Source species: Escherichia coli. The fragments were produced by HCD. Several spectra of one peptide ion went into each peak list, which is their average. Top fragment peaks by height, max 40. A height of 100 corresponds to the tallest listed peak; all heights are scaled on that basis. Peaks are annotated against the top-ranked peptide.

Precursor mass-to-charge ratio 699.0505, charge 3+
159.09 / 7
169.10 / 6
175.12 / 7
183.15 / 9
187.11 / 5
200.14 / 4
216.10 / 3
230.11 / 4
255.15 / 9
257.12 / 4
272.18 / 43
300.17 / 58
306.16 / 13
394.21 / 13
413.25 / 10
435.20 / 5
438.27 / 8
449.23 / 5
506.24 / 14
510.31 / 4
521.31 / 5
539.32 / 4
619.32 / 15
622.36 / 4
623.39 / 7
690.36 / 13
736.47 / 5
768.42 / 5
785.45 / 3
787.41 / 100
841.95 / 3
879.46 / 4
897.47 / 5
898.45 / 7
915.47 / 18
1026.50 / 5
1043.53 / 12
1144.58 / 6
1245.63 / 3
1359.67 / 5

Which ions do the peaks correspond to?
175.12 is y1 | 306.16 is y2 | 435.20 is y3 | 506.24 is y4 | 619.32 is y5 | 690.36 is y6 | 787.41 is y7 | 394.21 is y7^2 | 915.47 is y8 | 1043.53 is y9 | 1144.58 is y10 | 1245.63 is y11 | 1359.67 is y12 | 841.95 is y15^2 | 300.17 is b2 | 413.25 is b3 | 510.31 is b4 | 623.39 is b5 | 736.47 is b6 | 898.45 is y8-17 | 449.23 is y8-18^2 | 1026.50 is y9-17 | 272.18 is a2 | 169.10 is internal PA | 216.10 is internal NT | 230.11 is internal TQ | 257.12 is internal QQ | 438.27 is internal PLLN | 539.32 is internal PLLNT | 159.09 is W immonium

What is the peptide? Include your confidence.
WLIPLLNTTQQPALAEMR
Probability correct: 99%

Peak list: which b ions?
b2, b3, b4, b5 and b6.